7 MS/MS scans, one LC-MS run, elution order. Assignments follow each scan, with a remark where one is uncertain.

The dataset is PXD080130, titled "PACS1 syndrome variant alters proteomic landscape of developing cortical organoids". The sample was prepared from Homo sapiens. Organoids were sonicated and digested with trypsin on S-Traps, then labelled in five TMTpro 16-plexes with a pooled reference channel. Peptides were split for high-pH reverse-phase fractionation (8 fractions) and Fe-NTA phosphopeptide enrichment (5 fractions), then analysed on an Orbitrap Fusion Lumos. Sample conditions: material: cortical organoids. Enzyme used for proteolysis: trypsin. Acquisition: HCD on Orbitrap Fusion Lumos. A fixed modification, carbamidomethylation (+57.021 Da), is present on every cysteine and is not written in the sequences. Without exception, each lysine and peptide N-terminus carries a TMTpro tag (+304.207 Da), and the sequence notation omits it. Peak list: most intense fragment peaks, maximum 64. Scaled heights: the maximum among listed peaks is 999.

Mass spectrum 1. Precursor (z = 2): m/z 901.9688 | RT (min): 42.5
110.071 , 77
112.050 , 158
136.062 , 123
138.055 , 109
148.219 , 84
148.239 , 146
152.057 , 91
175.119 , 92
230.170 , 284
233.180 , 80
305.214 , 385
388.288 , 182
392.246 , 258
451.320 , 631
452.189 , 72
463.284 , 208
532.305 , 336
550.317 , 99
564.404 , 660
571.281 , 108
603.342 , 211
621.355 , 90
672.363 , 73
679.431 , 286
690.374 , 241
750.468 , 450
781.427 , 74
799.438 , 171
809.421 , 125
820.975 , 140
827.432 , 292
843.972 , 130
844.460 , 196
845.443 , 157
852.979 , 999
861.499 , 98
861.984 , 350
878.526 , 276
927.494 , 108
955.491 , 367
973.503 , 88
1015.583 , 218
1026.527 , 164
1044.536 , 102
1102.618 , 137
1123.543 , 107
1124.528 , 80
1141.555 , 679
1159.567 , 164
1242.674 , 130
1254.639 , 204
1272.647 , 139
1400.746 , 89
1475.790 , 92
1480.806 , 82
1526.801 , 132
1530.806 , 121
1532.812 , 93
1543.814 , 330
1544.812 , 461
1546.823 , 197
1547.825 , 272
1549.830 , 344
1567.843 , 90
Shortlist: {"SASAS[+79.9663]HQADIK": 0.95}
Modifications: phosphorylation on S5; Chemical formula: C61[13C]14H126N17[15N]4O27P; Calculated monoisotopic mass: 1801.9221 Da; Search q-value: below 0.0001; Taxon: Homo sapiens
Peak annotations: 110.071 -> H immonium; 305.214 -> cleaved tag; 392.246 -> b1; 451.320 -> y1; 452.189 -> HQAD internal; 463.284 -> b2; 532.305 -> b3-H2O; 550.317 -> b3; 564.404 -> y2; 571.281 -> b9-H3PO4++; 603.342 -> b4-H2O; 621.355 -> b4; 679.431 -> y3; 690.374 -> b5-H3PO4; 750.468 -> y4; 827.432 -> b6-H3PO4; 852.979 -> precursor-H3PO4++; 861.499 -> y5-NH3; 878.526 -> y5; 955.491 -> b7-H3PO4; 1015.583 -> y6; 1026.527 -> b8-H3PO4; 1141.555 -> b9-H3PO4; 1242.674 -> y9-H3PO4; 1254.639 -> b10-H3PO4

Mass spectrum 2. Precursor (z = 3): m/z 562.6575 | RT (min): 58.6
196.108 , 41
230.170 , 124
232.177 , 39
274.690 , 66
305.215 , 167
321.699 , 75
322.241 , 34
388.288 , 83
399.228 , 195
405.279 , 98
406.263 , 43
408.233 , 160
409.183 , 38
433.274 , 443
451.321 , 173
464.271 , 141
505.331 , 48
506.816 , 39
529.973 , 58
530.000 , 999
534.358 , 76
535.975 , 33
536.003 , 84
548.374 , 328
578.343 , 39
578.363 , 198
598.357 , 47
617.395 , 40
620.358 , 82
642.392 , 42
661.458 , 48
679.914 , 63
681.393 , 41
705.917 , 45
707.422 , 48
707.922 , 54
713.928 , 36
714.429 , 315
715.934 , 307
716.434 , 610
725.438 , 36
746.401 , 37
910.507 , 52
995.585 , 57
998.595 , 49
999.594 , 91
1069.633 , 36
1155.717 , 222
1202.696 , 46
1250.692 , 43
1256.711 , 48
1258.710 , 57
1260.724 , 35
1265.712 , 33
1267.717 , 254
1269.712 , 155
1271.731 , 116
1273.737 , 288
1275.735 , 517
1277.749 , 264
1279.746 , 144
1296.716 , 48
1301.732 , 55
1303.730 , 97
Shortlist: {"QPS[+79.9663]ATRLPK": 0.70, "QPSAT[+79.9663]RLPK": 0.30}
Localization is not certain.
Peak annotations, assuming the first: 274.690 -> y2++; 305.215 -> cleaved tag; 405.279 -> a1; 433.274 -> b1; 451.321 -> y1; 464.271 -> b6-H3PO4++; 530.000 -> precursor-H3PO4+++; 548.374 -> y2; 578.363 -> y8-H3PO4++; 661.458 -> y3; 1155.717 -> y8-H3PO4

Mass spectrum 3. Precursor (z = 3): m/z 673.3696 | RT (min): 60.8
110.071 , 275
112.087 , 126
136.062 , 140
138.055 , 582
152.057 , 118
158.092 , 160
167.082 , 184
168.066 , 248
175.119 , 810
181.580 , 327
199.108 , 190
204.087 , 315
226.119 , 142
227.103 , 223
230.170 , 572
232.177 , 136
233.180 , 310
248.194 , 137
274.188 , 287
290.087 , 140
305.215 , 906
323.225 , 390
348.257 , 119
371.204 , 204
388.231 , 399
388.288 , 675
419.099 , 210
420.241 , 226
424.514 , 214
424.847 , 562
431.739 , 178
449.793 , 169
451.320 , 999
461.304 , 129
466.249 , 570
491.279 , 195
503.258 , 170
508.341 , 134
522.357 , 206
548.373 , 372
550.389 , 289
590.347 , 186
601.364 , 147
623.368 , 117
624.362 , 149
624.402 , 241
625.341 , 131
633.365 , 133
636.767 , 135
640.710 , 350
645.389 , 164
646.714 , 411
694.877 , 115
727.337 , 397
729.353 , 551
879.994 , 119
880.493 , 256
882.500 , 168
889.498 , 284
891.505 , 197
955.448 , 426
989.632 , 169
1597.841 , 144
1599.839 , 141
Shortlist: {"DATNRS[+79.9663]PTQIVK": 0.98}
Modifications: phosphorylation on S6; Chemical formula: C71[13C]14H147N20[15N]4O29P; Calculated monoisotopic mass: 2017.0855 Da; Taxon: Homo sapiens
Peak annotations: 112.087 -> R-NH3 immonium; 305.215 -> cleaved tag; 420.241 -> b1; 431.739 -> b5++; 451.320 -> y1; 466.249 -> b6-H3PO4++; 491.279 -> b2; 550.389 -> y2; 640.710 -> precursor-H3PO4+++; 989.632 -> y6

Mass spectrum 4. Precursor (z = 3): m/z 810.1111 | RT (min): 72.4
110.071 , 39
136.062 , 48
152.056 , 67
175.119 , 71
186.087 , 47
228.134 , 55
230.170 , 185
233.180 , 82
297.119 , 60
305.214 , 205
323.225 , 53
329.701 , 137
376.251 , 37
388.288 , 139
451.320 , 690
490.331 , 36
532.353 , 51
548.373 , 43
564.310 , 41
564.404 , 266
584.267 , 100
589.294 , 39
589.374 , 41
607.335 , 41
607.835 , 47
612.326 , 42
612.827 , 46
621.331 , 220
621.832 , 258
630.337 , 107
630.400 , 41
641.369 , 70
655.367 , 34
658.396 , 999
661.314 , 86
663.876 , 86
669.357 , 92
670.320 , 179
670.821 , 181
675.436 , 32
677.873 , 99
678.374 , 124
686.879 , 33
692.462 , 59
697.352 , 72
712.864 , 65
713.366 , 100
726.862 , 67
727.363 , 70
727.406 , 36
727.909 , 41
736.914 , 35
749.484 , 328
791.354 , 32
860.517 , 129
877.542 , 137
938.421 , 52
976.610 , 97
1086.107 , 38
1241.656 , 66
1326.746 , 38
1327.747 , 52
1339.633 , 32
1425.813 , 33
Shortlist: {"ARGS[+79.9663]PPTSSNIVQGQIK": 0.98}
Modifications: phosphorylation on S4; Chemical formula: C89[13C]14H177N26[15N]4O34P; Calculated monoisotopic mass: 2427.3132 Da; Taxon: Homo sapiens
Peak annotations: 186.087 -> QG internal; 228.134 -> NI internal; 305.214 -> cleaved tag; 329.701 -> b4-H3PO4++; 376.251 -> b1; 451.320 -> y1; 532.353 -> b2; 564.310 -> b9-H3PO4++; 564.404 -> y2; 584.267 -> PPTSSN internal; 589.374 -> b3; 621.331 -> b10-H3PO4++; 621.832 -> b10-H3PO4++ 13C; 658.396 -> b4-H3PO4; 661.314 -> b10-H2O++; 670.320 -> b10++; 670.821 -> b10++ 13C; 675.436 -> y3-NH3; 677.873 -> b11-H3PO4++; 678.374 -> b11-H3PO4++ 13C; 692.462 -> y3; 726.862 -> b11++; 727.363 -> b11++ 13C; 727.406 -> b12-H3PO4++; 727.909 -> b12-H3PO4++ 13C; 749.484 -> y4; 860.517 -> y5-NH3; 877.542 -> y5; 976.610 -> y6; 1241.656 -> b10-H3PO4; 1339.633 -> b10

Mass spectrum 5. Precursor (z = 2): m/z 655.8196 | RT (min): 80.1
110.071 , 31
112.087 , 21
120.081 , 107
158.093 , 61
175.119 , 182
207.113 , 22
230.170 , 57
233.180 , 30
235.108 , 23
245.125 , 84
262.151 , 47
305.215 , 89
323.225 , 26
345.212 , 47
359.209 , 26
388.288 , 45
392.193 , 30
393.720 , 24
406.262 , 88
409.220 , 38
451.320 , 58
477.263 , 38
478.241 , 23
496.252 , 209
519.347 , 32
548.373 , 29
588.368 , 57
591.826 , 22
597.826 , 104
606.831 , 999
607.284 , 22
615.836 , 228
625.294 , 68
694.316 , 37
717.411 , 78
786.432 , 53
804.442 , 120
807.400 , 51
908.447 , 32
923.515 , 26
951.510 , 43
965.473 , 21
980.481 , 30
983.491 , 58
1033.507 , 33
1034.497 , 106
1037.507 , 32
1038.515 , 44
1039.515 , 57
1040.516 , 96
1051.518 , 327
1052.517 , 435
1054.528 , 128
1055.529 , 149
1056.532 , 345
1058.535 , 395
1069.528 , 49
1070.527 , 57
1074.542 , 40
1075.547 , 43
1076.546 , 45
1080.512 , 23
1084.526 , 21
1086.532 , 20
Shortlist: {"TLS[+79.9663]ESFSR": 0.99}
Modifications: phosphorylation on S3; Chemical formula: C47[13C]7H89N12[15N]2O21P; Calculated monoisotopic mass: 1309.6240 Da; Taxon: Homo sapiens
Peak annotations: 112.087 -> R-NH3 immonium; 120.081 -> F immonium; 158.093 -> y1-NH3; 175.119 -> y1; 245.125 -> y2-NH3; 262.151 -> y2; 305.215 -> cleaved tag; 392.193 -> y3-NH3; 406.262 -> b1; 409.220 -> y3; 478.241 -> y4-H2O; 496.252 -> y4; 519.347 -> b2; 588.368 -> b3-H3PO4; 606.831 -> precursor-H3PO4++; 607.284 -> y5-H2O; 625.294 -> y5; 694.316 -> y6-H3PO4; 717.411 -> b4-H3PO4; 804.442 -> b5-H3PO4; 807.400 -> y7-H3PO4; 951.510 -> b6-H3PO4

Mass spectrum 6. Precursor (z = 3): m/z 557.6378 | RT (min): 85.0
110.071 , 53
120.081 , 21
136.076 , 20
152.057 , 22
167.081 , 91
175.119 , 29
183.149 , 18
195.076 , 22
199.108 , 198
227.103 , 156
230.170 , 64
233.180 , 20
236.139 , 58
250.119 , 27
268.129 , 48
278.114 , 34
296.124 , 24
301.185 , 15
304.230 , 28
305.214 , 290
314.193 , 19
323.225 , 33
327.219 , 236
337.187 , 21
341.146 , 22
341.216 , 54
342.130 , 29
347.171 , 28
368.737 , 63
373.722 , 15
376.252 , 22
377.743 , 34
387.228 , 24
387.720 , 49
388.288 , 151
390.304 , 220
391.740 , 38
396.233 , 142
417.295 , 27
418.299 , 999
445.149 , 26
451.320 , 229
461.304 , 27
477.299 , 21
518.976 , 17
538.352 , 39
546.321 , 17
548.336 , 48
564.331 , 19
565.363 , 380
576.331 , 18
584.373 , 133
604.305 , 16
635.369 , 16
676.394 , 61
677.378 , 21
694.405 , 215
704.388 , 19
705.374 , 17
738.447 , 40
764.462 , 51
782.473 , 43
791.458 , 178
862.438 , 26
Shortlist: {"LPS[+79.9663]PTPENK": 0.99}
Modifications: phosphorylation on S3; Chemical formula: C59[13C]14H122N13[15N]4O24P; Calculated monoisotopic mass: 1669.8937 Da; Taxon: Homo sapiens
Peak annotations: 199.108 -> PT internal; 227.103 -> PE internal; 305.214 -> cleaved tag; 341.146 -> PEN internal; 387.228 -> y4-H2O++; 387.720 -> y4-NH3++; 390.304 -> a1; 396.233 -> y4++; 418.299 -> b1; 451.320 -> y1; 548.336 -> y2-NH3; 565.363 -> y2; 584.373 -> b3-H3PO4; 676.394 -> y3-H2O; 677.378 -> y3-NH3; 694.405 -> y3; 782.473 -> b5-H3PO4; 791.458 -> y4; 862.438 -> b5-H2O

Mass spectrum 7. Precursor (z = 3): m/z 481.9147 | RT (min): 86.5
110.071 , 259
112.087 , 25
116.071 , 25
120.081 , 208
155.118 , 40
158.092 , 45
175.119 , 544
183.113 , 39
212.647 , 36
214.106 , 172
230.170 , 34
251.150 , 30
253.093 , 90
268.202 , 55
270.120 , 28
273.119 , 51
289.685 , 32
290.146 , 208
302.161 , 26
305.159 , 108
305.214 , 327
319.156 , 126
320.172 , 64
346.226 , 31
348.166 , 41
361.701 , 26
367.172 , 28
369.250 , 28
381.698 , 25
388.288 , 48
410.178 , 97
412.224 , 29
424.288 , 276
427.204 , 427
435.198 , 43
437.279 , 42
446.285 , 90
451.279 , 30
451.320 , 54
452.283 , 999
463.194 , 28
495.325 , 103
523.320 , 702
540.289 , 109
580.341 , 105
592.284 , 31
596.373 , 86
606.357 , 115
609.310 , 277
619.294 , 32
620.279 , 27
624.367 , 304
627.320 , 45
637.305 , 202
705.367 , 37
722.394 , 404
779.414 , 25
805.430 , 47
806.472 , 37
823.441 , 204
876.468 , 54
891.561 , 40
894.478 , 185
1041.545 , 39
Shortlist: {"FATLS[+79.9663]LHDR": 0.99}
Modifications: phosphorylation on S5; Chemical formula: C55[13C]7H100N15[15N]2O20P; Calculated monoisotopic mass: 1442.7244 Da; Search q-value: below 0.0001; Taxon: Homo sapiens
Peak annotations: 110.071 -> H immonium; 112.087 -> R-NH3 immonium; 120.081 -> F immonium; 158.092 -> y1-NH3; 175.119 -> y1; 214.106 -> y3++; 251.150 -> LH internal; 253.093 -> HD internal; 273.119 -> y2-NH3; 290.146 -> y2; 305.159 -> y5-H3PO4++; 305.214 -> cleaved tag; 361.701 -> y6-H3PO4++; 410.178 -> y3-NH3; 412.224 -> y7-H3PO4++; 424.288 -> a1; 427.204 -> y3; 452.283 -> b1; 495.325 -> a2; 523.320 -> b2; 540.289 -> y4; 596.373 -> a3; 606.357 -> b3-H2O; 609.310 -> y5-H3PO4; 624.367 -> b3; 722.394 -> y6-H3PO4; 806.472 -> b5-H3PO4; 823.441 -> y7-H3PO4; 894.478 -> y8-H3PO4